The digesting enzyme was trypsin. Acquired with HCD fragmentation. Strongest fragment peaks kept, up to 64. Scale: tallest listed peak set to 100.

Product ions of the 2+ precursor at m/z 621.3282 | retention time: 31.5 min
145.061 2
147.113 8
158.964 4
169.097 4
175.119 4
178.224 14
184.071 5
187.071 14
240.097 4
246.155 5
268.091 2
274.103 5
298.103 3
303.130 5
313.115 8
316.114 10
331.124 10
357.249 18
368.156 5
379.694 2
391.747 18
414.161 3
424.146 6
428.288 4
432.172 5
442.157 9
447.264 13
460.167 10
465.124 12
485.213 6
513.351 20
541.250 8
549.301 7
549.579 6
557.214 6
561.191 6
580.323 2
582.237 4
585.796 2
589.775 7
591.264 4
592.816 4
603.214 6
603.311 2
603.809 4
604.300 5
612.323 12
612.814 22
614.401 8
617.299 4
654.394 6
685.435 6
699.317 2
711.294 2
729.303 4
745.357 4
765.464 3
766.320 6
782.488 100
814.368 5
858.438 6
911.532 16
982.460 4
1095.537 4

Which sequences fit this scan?
GSGEEPATPLRK
Assignment confidence: confident, 99%

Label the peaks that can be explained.
145.061 b2; 147.113 y1; 169.097 PA internal; 184.071 b3-H2O; 187.071 GE internal; 274.103 SGE internal; 298.103 GEE-H2O internal; 303.130 a4; 313.115 b4-H2O; 316.114 GEE internal; 331.124 b4; 391.747 y7++; 432.172 a5; 442.157 b5-H2O; 447.264 y8-H2O++; 460.167 b5; 513.351 y4; 549.301 y10++; 592.816 y11++; 612.323 parent-H2O++; 612.814 parent-NH3++; 614.401 y5; 685.435 y6; 711.294 b8-H2O; 729.303 b8; 765.464 y7-NH3; 782.488 y7; 911.532 y8; 1095.537 b11

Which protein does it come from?
Ran GTPase-activating protein 1 (Rangap1, Q6ZPH4), residues 461 to 472.

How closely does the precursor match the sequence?
With a calculated m/z of 621.3279, the error comes to +0.5 ppm.

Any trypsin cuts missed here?
No cut occurred after R11, so the count is 1.